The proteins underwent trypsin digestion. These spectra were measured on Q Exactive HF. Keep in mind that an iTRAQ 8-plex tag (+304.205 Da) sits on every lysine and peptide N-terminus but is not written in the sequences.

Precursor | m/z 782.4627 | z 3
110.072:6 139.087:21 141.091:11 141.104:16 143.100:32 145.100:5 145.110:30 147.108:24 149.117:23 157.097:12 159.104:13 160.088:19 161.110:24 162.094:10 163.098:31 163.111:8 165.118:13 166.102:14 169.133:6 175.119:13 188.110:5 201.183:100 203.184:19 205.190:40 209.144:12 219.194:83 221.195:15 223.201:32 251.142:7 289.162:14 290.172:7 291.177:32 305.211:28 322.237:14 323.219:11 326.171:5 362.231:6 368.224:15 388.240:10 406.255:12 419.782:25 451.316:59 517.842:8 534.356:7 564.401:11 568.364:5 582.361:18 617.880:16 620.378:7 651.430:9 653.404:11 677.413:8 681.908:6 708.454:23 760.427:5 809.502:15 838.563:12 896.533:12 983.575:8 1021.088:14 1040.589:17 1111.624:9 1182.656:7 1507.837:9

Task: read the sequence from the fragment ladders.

The precursor m/z of 782.4627 at charge 3+ translates to a neutral mass of 2344.366 Da.

The y series goes from the C-terminus, and its starting value is water plus a proton (19.018):
y1 451.316: +432.298 = K(+304.21)
y2 564.401: +113.085 = L/I
y3 651.430: +87.029 = S
y4 708.454: +57.024 = G
y5 809.502: +101.048 = T
y6 896.533: +87.031 = S
y7 983.575: +87.042 = S
y8 1040.589: +57.014 = G
y9 1111.624: +71.035 = A
y10 1182.656: +71.032 = A
y 1507.837: +325.181 = an unread stretch
Last y ion to MH+: 837.54 = maybe K(+304.21) + T, after taking off the terminal +304.21; order not shown

b series, read from the N-terminus, starting from a proton (1.007):
b1 406.255: +405.248 = T with the terminal +304.21
b2 838.563: +432.308 = K(+304.21)

Partial sequence: TK{325.181}AAGSSTGSLK. L stands for leucine or isoleucine, which have the same mass.

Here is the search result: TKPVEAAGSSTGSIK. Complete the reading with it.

325.181: PVE, 325.164 by calculation
Calculated mass 2344.373 Da; observed 2344.366 Da.

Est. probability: 99%
Assigned peaks:
305.211	tag ion
326.171	int PVE
406.255	b1
419.782	b2++
451.316	y1
517.842	b4++
564.401	y2
582.361	b5++
617.880	b6++
651.430	y3
653.404	b7++
681.908	b8++
708.454	y4
760.427	b10-NH3++
809.502	y5
838.563	b2
896.533	y6
983.575	y7
1040.589	y8
1111.624	y9
1182.656	y10
1507.837	y13